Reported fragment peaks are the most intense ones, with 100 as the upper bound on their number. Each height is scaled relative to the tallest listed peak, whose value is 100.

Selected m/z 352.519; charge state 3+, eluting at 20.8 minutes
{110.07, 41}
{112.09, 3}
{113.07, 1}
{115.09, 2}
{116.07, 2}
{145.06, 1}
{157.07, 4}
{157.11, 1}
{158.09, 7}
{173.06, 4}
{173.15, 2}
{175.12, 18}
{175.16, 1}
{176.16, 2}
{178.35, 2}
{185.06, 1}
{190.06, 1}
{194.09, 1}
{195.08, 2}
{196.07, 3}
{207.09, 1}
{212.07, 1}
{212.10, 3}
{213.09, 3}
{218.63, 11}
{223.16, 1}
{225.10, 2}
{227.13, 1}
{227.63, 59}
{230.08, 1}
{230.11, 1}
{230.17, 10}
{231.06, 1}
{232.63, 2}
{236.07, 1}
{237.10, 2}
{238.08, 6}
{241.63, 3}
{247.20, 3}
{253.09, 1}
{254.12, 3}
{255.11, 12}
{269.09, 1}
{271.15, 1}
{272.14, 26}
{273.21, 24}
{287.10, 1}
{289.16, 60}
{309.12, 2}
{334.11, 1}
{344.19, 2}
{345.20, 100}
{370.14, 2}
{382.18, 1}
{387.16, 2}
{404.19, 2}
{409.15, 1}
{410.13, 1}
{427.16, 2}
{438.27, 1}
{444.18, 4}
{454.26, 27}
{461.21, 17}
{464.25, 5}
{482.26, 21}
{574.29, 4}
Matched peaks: 110.07 [Imm-H] | 112.09 [Imm-R-NH3] | 145.06 [internal GD-CO] | 157.11 [y1-H2O] | 158.09 [y1-NH3] | 173.06 [internal GD] | 175.12 [y1] | 230.08 [internal DN] | 230.17 [tag ion] | 232.63 [b2-H2O^2] | 241.63 [b2^2] | 271.15 [y2-H2O] | 272.14 [y2-NH3] | 287.10 [internal GDN] | 289.16 [y2] | 345.20 [b1] | 387.16 [y3-NH3] | 404.19 [y3] | 444.18 [y4-NH3] | 454.26 [a2] | 461.21 [y4] | 464.25 [b2-H2O] | 482.26 [b2] | 574.29 [y5]
Hits: {"[TMT6plex]-DHLGDNR": 0.99}
PTMs: a TMT 6/10/11-plex tag on the N-terminus
Formula: C40[13C]4H71N14[15N]O15
Share of listed intensity explained: 67%
Bonds covered: 6 of 6
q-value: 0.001

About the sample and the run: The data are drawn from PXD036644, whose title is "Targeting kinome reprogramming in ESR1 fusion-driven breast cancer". Species in the dataset: Homo sapiens and Mus musculus. Conditions of this sample: material: patient-derived xenograft tumor; clinical group: ER-positive breast cancer; fraction: 05. Digested with trypsin. Setup: LTQ Orbitrap, HCD.